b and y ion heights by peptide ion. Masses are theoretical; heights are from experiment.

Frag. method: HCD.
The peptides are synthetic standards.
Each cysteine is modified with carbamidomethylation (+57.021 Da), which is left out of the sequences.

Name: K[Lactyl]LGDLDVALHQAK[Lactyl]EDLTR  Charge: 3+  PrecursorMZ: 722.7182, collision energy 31
[175.119 0.393] [y1]
[276.167 0.259] [y2]
[314.207 0.007] [b2]
[371.229 0.282] [b3]
[486.256 0.132] [b4]
[504.278 0.022] [y4]
[599.340 0.046] [b5]
[633.320 0.011] [y5]
[714.367 1.000] [b6]
[726.894 0.016] [y12^2]
[767.417 0.008] [b13^2]
[813.435 0.097] [b7]
[884.472 0.020] [b8]
[983.516 0.006] [y17^2]

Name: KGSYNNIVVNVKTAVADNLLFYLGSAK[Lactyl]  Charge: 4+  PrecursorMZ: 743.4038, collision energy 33
[110.071 0.058] [y1^2]
[137.081 0.029] [b3^2]
[186.124 0.062] [b2]
[219.134 1.000] [y1]
[273.156 0.050] [b3]
[290.171 0.486] [y2]
[377.203 0.223] [y3]
[436.219 0.028] [b4]
[438.732 0.019] [b8^2]
[664.305 0.024] [b6]
[710.372 0.020] [y6]
[876.457 0.077] [b8]
[887.478 0.037] [b17^2]
[944.500 0.036] [b18^2]
[975.526 0.178] [b9]

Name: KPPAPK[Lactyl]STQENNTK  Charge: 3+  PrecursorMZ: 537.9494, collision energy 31
[147.113 1.000] [y1]
[226.155 0.306] [b2]
[246.152 0.039] [b5^2]
[248.160 0.264] [y2]
[323.208 0.069] [b3]
[346.211 0.200] [b6^2]
[362.203 0.119] [y3]
[389.727 0.064] [b7^2]
[394.245 0.615] [b4]
[417.701 0.035] [y7^2]
[440.250 0.038] [b8^2]
[476.246 0.694] [y4]
[491.298 0.139] [b5]
[605.289 0.679] [y5]
[609.802 0.298] [y10^2]
[691.414 0.452] [b6]
[733.348 0.590] [y6]
[742.373 0.026] [y13^2]
[778.446 0.324] [b7]
[834.395 0.406] [y7]
[879.493 0.065] [b8]
[921.427 0.622] [y8]
[1007.552 0.037] [b9]
[1121.543 0.062] [y9]
[1136.595 0.011] [b10]
[1218.596 0.042] [y10]

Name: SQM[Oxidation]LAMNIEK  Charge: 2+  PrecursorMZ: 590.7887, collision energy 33
[147.113 0.467] [y1]
[216.098 1.000] [b2]
[276.155 0.305] [y2]
[363.133 0.307] [b3]
[389.239 0.166] [y3]
[476.217 0.069] [b4]
[483.243 0.048] [y8^2]
[503.282 0.296] [y4]
[547.254 0.066] [b5]
[634.323 0.521] [y5]
[705.360 0.938] [y6]
[818.444 0.714] [y7]
[965.479 0.617] [y8]

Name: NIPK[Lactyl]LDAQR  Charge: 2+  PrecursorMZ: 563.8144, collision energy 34
[175.119 0.462] [y1]
[228.134 0.166] [b2]
[374.215 0.175] [y3]
[450.251 0.586] [y7^2]
[489.242 0.059] [y4]
[602.326 0.194] [y5]
[802.442 0.148] [y6]
[899.495 1.000] [y7]

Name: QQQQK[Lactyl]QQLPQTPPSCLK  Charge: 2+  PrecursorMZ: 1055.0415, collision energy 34
[257.124 0.940] [b2]
[385.183 1.000] [b3]
[570.808 0.672] [y10^2]

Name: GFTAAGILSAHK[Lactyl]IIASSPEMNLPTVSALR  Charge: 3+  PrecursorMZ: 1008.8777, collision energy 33
[175.119 0.574] [y1]
[288.203 0.128] [y2]
[306.145 0.154] [b3]
[446.272 0.236] [y4]
[664.356 0.150] [y12^2]
[743.441 0.875] [y7]
[856.525 0.263] [y8]
[970.568 0.136] [y9]
[1026.537 0.143] [b11]
[1101.609 0.216] [y10]
[1226.653 0.203] [b12]
[1327.704 1.000] [y12]
[1452.821 0.150] [b14]
[1501.768 0.198] [y14]
[1572.805 0.218] [y15]

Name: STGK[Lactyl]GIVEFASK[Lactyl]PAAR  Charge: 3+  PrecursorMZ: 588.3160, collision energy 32
[175.119 0.121] [y1]
[189.087 0.062] [b2]
[207.627 0.160] [y4^2]
[246.156 0.039] [y2]
[307.685 0.042] [y5^2]
[308.669 0.017] [b6^2]
[317.193 0.057] [y3]
[351.201 0.076] [y6^2]
[358.203 0.006] [b7^2]
[386.719 0.052] [y7^2]
[414.246 1.000] [y4]
[422.724 0.028] [b8^2]
[446.225 0.073] [b4]
[460.253 0.031] [y8^2]
[503.246 0.042] [b5]
[524.775 0.005] [y9^2]
[614.362 0.136] [y5]
[616.330 0.093] [b6]
[675.351 0.004] [b12^2]
[701.394 0.625] [y6]
[715.398 0.043] [b7]
[772.431 0.255] [y7]
[844.441 0.144] [b8]
[919.500 0.160] [y8]
[991.509 0.039] [b9]
[1048.542 0.065] [y9]
[1062.547 0.018] [b10]
[1147.611 0.005] [y10]
[1317.716 0.005] [y12]
[1349.695 0.005] [b12]

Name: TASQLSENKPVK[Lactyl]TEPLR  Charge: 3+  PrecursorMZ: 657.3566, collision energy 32
[173.092 0.966] [b2]
[175.119 0.471] [y1]
[193.132 0.011] [y3^2]
[260.124 0.084] [b3]
[288.203 0.022] [y2]
[385.256 0.308] [y3]
[388.183 0.060] [b4]
[501.267 0.092] [b5]
[506.295 0.133] [y8^2]
[514.298 0.107] [y4]
[528.770 0.093] [b10^2]
[570.343 0.104] [y9^2]
[588.299 0.050] [b6]
[615.346 0.330] [y5]
[627.364 0.116] [y10^2]
[691.886 0.105] [y11^2]
[717.341 0.006] [b7]
[735.402 0.984] [y12^2]
[791.944 0.728] [y13^2]
[815.462 0.176] [y6]
[855.973 0.123] [y14^2]
[898.475 0.009] [b16^2]
[899.489 0.530] [y15^2]
[914.531 0.080] [y7]
[935.007 0.057] [y16^2]
[1011.583 1.000] [y8]
[1139.678 0.046] [y9]
[1155.600 0.005] [b11]
[1253.721 0.028] [y10]
[1382.764 0.011] [y11]
[1469.796 0.018] [y12]
[1585.807 0.003] [b14]